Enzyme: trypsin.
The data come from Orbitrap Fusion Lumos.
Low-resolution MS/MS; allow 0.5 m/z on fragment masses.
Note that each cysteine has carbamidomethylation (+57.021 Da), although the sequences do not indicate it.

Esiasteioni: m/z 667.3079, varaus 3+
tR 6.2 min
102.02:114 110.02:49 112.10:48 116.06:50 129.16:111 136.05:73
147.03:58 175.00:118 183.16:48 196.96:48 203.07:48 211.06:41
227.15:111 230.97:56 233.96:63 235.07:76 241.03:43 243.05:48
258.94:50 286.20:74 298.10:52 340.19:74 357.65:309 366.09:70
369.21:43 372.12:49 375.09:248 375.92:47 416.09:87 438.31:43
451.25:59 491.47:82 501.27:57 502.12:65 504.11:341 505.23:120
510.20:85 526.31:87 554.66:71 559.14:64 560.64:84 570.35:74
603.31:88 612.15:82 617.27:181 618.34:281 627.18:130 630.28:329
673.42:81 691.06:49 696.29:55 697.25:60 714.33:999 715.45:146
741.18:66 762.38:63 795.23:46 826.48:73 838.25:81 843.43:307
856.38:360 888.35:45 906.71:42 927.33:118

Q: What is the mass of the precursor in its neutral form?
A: 1998.902 Da [(m/z − 1.00728) × 3].

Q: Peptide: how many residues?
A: 18 residues.

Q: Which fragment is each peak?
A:
714.33  y6
856.38  b8
504.11  y4
630.28  b6
357.65  y6++
843.43  y7
375.09  y3
617.27  y5
715.45  y6 isotope
505.23  y4 isotope
175.00  y1
927.33  b9
612.15  b6-H2O
838.25  b8-H2O
286.20  y2-H2O
697.25  y6-NH3
501.27  b5
696.29  y6-H2O
372.12  b4
243.05  b3
375.92  y3 isotope

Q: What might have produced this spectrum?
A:
1. KGGEEEPEATEEPLEAER [99%]

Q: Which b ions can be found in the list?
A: b3, b4, b5, b6, b8 and b9.